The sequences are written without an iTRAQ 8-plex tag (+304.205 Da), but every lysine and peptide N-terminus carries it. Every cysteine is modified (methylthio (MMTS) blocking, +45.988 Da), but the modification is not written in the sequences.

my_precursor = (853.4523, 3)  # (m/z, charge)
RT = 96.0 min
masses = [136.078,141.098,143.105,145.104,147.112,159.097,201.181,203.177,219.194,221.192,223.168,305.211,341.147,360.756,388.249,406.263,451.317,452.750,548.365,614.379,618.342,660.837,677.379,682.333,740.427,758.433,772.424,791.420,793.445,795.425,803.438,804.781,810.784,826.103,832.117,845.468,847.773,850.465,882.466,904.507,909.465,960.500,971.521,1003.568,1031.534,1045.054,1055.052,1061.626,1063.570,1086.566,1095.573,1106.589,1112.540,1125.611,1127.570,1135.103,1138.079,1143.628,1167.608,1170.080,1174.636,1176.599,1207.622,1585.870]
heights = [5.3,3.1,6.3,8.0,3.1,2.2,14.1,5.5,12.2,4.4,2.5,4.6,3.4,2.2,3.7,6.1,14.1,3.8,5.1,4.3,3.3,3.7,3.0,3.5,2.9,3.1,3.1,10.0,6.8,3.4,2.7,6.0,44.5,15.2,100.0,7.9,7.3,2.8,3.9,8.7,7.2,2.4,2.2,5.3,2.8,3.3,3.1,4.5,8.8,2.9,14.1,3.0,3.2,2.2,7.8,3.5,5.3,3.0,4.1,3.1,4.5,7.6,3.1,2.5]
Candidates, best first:
1. TM[Oxidation]EINPENAIM[Oxidation]EELRK	moderate, 80%
2. TM[Oxidation]EINPENSIMEELRK	very weak, 10%
Labelled peaks (best match): [(832.12, "p-CH4SO+++"), (451.32, "y1"), (845.47, "b5-CH4SO"), (847.77, "p-NH3+++"), (909.47, "b5"), (406.26, "b1"), (305.21, "intact tag"), (1061.63, "y6-CH4SO"), (882.47, "y12++"), (682.33, "b3"), (795.43, "b4"), (618.34, "b3-CH4SO"), (850.47, "y12-CH4SO++"), (1125.61, "y6"), (360.76, "y3++")]

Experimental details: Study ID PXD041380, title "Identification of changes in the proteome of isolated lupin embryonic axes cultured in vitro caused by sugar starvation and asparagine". Species listed for the study: Lupinus albus and Lupinus mutabilis. Proteolysis was carried out with trypsin. Instrument: Q Exactive.